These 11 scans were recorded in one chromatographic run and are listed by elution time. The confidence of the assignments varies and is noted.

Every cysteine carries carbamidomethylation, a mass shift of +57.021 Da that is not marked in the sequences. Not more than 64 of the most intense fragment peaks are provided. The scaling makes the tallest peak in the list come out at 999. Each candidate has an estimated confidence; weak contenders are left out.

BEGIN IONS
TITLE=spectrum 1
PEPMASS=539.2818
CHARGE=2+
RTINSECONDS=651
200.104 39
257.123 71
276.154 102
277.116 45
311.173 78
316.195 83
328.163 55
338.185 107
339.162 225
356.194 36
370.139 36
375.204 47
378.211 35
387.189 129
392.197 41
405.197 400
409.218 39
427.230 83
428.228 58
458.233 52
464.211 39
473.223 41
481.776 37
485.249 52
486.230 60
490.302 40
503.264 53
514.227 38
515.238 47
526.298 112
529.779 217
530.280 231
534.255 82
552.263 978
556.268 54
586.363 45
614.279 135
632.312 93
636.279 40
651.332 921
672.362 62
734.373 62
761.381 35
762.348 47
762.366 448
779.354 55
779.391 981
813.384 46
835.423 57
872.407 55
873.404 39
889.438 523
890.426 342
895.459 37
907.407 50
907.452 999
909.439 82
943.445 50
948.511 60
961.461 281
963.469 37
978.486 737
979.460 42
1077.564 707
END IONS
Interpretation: VAQQVFEEK, almost certain, 99%
PTMs: none
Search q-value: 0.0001
Neutral mass: 1076.549 Da
Marked peaks:
- 276.154: y2
- 405.197: y3
- 552.263: y4
- 651.332: y5
- 779.391: y6
- 907.452: y7
- 978.486: y8
- 427.230: b4
- 526.298: b5
- 387.189: y3-H2O
- 534.255: y4-H2O
- 761.381: y6-H2O
- 762.366: y6-NH3
- 889.438: y7-H2O
- 890.426: y7-NH3
- 961.461: y8-NH3
- 409.218: b4-H2O
- 530.280: prec-H2O^2
- 200.104: AQ internal
- 257.123: QQ internal
- 277.116: FE internal
- 328.163: AQQ internal
- 356.194: QQV internal
- 375.204: QVF internal

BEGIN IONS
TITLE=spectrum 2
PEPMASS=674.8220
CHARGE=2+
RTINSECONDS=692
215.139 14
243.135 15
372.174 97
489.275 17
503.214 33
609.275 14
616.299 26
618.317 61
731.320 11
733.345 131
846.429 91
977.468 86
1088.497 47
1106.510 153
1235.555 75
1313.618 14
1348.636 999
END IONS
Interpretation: LEEMLDEAKDR, almost certain, 99%
PTMs: none
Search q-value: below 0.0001
Neutral mass: 1347.629 Da
Marked peaks:
- 489.275: y4
- 618.317: y5
- 733.345: y6
- 846.429: y7
- 977.468: y8
- 1106.510: y9
- 1235.555: y10
- 243.135: b2
- 372.174: b3
- 503.214: b4
- 616.299: b5
- 731.320: b6
- 1088.497: y9-H2O
- 609.275: y10-H2O^2
- 215.139: a2
- 1348.636: prec

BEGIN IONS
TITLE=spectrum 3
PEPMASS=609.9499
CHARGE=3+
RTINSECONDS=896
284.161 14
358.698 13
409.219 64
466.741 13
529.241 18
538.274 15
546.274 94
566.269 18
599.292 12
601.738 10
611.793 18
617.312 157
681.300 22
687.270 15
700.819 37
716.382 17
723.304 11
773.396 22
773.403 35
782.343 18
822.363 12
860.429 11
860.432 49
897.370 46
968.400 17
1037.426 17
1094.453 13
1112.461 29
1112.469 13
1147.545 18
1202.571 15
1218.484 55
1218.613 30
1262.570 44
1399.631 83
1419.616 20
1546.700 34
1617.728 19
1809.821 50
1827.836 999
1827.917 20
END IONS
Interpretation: (pyro)-QVAFHDTDASGVAHFSR, almost certain, 99%
PTMs: cyclisation to pyroglutamate on the N-terminus
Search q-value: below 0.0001
Neutral mass: 1826.828 Da
Marked peaks:
- 409.219: y3
- 546.274: y4
- 617.312: y5
- 716.382: y6
- 358.698: y6^2
- 773.403: y7
- 860.432: y8
- 1147.545: y11
- 1262.570: y12
- 1399.631: y13
- 1546.700: y14
- 1617.728: y15
- 566.269: b5
- 681.300: b6
- 782.343: b7
- 897.370: b8
- 968.400: b9
- 1112.461: b11
- 1419.616: b14
- 1037.426: b10-H2O
- 1094.453: b11-H2O
- 538.274: a5
- 1827.836: prec

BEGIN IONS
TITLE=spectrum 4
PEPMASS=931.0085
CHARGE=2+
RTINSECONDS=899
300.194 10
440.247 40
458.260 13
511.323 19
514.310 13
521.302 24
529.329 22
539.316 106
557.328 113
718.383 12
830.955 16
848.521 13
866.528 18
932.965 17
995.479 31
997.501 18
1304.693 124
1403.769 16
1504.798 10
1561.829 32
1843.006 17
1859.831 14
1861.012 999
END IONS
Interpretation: TVVGTVPVLPSSHGTQPGK, highly likely, 90%
PTMs: none
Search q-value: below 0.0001
Neutral mass: 1860.002 Da
Marked peaks:
- 995.479: y10
- 1304.693: y13
- 1403.769: y14
- 1504.798: y15
- 1561.829: y16
- 830.955: y17^2
- 300.194: b3
- 458.260: b5
- 557.328: b6
- 866.528: b9
- 440.247: b5-H2O
- 539.316: b6-H2O
- 848.521: b9-H2O
- 529.329: a6
- 1861.012: prec

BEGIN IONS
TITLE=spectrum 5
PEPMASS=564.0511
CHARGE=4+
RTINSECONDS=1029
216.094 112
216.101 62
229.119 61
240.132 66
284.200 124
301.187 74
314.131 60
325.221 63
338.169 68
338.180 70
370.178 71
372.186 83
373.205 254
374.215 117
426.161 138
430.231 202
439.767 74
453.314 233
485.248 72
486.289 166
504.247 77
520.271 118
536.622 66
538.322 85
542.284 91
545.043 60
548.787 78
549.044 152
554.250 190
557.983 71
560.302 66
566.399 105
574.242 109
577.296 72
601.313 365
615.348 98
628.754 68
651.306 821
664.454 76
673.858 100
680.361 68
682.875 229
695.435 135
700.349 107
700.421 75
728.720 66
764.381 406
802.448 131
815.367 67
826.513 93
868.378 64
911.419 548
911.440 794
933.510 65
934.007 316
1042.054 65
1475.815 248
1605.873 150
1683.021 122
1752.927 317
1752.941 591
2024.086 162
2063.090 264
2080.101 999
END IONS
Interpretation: ATGGTLFEIKPVKPYPSEYR, highly likely, 90%
PTMs: none
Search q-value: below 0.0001
Neutral mass: 2252.175 Da
Marked peaks:
- 338.180: y2
- 554.250: y4
- 651.306: y5
- 911.419: y7
- 520.271: y8^2
- 1605.873: y13
- 1752.927: y14
- 933.510: y15^2
- 2024.086: y17
- 673.858: y11-NH3^2
- 2063.090: y18-H2O
- 370.178: b5-H2O
- 325.221: KPV internal
- 453.314: KPVK internal

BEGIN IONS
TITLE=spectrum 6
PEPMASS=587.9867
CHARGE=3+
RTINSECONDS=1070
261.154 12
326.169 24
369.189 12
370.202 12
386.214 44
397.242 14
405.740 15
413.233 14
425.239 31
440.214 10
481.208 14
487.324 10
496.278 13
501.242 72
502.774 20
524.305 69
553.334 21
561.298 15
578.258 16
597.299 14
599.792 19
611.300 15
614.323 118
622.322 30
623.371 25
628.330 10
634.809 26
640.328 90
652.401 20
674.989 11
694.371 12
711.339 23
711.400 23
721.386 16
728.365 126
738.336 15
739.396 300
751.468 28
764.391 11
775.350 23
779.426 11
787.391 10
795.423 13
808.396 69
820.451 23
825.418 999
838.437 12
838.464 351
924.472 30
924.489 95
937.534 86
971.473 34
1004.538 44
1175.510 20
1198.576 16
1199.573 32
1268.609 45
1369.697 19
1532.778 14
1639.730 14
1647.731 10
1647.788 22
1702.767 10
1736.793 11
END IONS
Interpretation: ADKPLDVVVPNLDNPR, almost certain, 99%
PTMs: none
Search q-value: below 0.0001
Neutral mass: 1760.938 Da
Marked peaks:
- 386.214: y3
- 501.242: y4
- 614.323: y5
- 728.365: y6
- 825.418: y7
- 924.489: y8
- 640.328: b6
- 739.396: b7
- 370.202: b7^2
- 838.464: b8
- 937.534: b9
- 369.189: y3-NH3
- 597.299: y5-NH3
- 711.339: y6-NH3
- 808.396: y7-NH3
- 622.322: b6-H2O
- 721.386: b7-H2O
- 820.451: b8-H2O
- 711.400: a7
- 326.169: PLD internal
- 425.239: PLDV internal
- 440.214: PNLD internal
- 524.305: PLDVV internal
- 623.371: PLDVVV internal
Likely interfering peptide: IEPHDLDYLDHPQEYIINK [z=4] - y2 261.154, y4 487.324, y6 779.426, y8 1004.538, y12 1532.778, y13 1647.788, b14 1702.767

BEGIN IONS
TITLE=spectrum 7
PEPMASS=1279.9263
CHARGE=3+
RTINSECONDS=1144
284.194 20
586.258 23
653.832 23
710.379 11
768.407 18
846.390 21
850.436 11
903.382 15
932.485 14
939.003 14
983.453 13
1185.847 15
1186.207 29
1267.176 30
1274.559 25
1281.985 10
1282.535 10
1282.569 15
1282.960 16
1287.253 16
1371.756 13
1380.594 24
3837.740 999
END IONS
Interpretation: GIITQQSGFFVQQSTCPTCHGTGEIISDPCPVCR, about even, 60%
Neutral mass: 3836.757 Da
Marked peaks:
- 903.382: y7
- 284.194: b3
- 932.485: b9
- 710.379: b7-H2O
- 3837.740: prec

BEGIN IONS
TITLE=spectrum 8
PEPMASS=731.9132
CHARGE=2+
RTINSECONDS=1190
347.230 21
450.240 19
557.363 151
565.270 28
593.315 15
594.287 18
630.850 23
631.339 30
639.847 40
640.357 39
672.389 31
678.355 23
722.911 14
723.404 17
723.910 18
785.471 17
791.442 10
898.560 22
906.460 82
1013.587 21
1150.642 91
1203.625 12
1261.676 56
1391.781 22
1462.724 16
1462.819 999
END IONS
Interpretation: AIQHDLLDPLSLK, almost certain, 99%
PTMs: none
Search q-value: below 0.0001
Neutral mass: 1461.812 Da
Marked peaks:
- 347.230: y3
- 557.363: y5
- 672.389: y6
- 785.471: y7
- 898.560: y8
- 1013.587: y9
- 1150.642: y10
- 639.847: y11^2
- 1391.781: y12
- 450.240: b4
- 565.270: b5
- 678.355: b6
- 791.442: b7
- 906.460: b8
- 1203.625: b11
- 1261.676: y11-NH3
- 630.850: y11-H2O^2
- 631.339: y11-NH3^2
- 593.315: b11-H2O^2
- 722.911: prec-H2O^2
- 723.404: prec-NH3^2
- 1462.819: prec
- 723.910: prec-NH3^2+i

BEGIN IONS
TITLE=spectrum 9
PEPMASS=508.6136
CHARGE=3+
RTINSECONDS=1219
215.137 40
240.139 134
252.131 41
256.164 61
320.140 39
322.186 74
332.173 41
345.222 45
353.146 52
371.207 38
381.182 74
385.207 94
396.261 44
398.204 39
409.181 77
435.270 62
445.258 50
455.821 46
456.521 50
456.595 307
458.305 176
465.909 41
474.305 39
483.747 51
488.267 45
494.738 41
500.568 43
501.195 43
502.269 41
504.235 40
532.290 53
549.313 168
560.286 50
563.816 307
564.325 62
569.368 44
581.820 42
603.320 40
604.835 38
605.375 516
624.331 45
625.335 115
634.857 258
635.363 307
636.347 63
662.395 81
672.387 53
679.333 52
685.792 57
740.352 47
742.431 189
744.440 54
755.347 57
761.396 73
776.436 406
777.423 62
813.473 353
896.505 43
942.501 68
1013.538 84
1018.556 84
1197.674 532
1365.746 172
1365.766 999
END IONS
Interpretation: ASPAALAEAHFLLGR, almost certain, 99%
PTMs: none
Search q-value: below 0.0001
Neutral mass: 1522.819 Da
Marked peaks:
- 345.222: y3
- 458.305: y4
- 605.375: y5
- 742.431: y6
- 813.473: y7
- 942.501: y8
- 1013.538: y9
- 563.816: y10^2
- 1197.674: y11
- 634.857: y12^2
- 1365.766: y13
- 398.204: b5
- 256.164: AAL internal
- 385.207: ALAE internal
- 409.181: AEAH internal
- 635.363: y12^2+i

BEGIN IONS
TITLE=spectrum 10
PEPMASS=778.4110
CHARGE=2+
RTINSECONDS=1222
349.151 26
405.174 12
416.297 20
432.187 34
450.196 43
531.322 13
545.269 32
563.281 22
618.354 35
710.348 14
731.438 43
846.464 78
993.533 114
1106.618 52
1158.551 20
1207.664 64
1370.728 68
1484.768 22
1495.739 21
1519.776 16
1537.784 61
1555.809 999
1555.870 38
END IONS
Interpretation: ANYTLFDLSDKLR, almost certain, 99%
PTMs: none
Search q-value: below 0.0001
Neutral mass: 1554.807 Da
Marked peaks:
- 416.297: y3
- 531.322: y4
- 618.354: y5
- 731.438: y6
- 846.464: y7
- 993.533: y8
- 1106.618: y9
- 1207.664: y10
- 1370.728: y11
- 1484.768: y12
- 349.151: b3
- 450.196: b4
- 563.281: b5
- 710.348: b6
- 432.187: b4-H2O
- 545.269: b5-H2O
- 1555.809: prec

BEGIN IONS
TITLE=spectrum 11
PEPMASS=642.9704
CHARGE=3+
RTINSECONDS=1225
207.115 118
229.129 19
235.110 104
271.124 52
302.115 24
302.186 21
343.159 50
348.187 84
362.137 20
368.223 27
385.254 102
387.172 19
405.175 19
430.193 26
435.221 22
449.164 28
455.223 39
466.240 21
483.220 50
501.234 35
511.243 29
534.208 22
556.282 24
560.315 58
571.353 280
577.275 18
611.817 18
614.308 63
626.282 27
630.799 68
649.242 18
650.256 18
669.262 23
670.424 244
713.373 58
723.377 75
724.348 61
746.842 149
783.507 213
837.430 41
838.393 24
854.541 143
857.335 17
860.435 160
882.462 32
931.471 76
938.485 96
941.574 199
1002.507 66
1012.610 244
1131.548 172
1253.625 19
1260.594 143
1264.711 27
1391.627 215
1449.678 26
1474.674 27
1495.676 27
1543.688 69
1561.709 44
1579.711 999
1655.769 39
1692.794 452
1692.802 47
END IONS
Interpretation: SFISTMEEAAHYNSLAR, almost certain, 99%
PTMs: none
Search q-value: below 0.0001
Neutral mass: 1925.889 Da
Marked peaks:
- 560.315: y5
- 723.377: y6
- 860.435: y7
- 931.471: y8
- 466.240: y8^2
- 1002.507: y9
- 1131.548: y10
- 1260.594: y11
- 630.799: y11^2
- 1391.627: y12
- 746.842: y13^2
- 1579.711: y14
- 1692.802: y15
- 235.110: b2
- 348.187: b3
- 435.221: b4
- 229.129: y2-NH3
- 1474.674: y13-H2O
- 1561.709: y14-H2O
- 838.393: y15-NH3^2
- 207.115: a2
- 362.137: TME internal
Likely interfering peptide: DGVASALVSVPLR [z=2] - b4 343.159, y3 385.254, b5 430.193, y5 571.353, b7 614.308, y6 670.424, y7 783.507, y8 854.541, y9 941.574, y10 1012.610

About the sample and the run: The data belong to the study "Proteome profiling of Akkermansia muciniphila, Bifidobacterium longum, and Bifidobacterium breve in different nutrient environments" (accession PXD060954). The biological material was derived from Akkermansia muciniphila ATCC BAA-835. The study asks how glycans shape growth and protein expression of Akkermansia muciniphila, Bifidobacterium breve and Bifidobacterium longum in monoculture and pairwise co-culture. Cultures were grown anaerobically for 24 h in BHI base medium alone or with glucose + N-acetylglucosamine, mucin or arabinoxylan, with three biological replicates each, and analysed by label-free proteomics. Experimental condition: strain: ATCC BAA-835; treatment: monoculture; medium: BHI base medium; material: cell pellet; time: 24 h. enzyme=trypsin. Mass spectrometer used: timsTOF Pro.